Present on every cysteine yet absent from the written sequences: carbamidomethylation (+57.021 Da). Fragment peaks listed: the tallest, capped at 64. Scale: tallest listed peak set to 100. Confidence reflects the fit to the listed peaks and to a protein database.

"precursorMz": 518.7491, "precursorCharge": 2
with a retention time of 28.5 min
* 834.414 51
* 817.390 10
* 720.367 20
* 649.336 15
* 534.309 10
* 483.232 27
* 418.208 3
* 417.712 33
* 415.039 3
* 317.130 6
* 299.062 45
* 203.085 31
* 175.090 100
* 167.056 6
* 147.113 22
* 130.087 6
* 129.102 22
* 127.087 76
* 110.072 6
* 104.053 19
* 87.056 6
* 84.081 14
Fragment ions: y1 at 147.113, y4 at 534.309, y5 at 649.336, y6 at 720.367, y7 at 834.414, y7^2+ at 417.712, y8^2+ at 483.232, b2 at 203.085, b3 at 317.130, y1-18 at 129.102, y1-17 at 130.087, y7-17 at 817.390, a2 at 175.090, immonium K-17 at 84.081, immonium N at 87.056, immonium M at 104.053
Proposed sequence: AMNADKQMK
Estimated confidence: 0.99
Modified residues: none | Explained intensity: 74% | Protein's organism: Pseudomonas putida | Observed mass: 1035.484 Da | Stretches of unproven order: K6-M8

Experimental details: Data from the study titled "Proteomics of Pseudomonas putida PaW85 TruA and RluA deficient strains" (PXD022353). Organism(s): Pseudomonas putida KT2440. The digest was prepared with trypsin. MS/MS acquired on LTQ Orbitrap XL.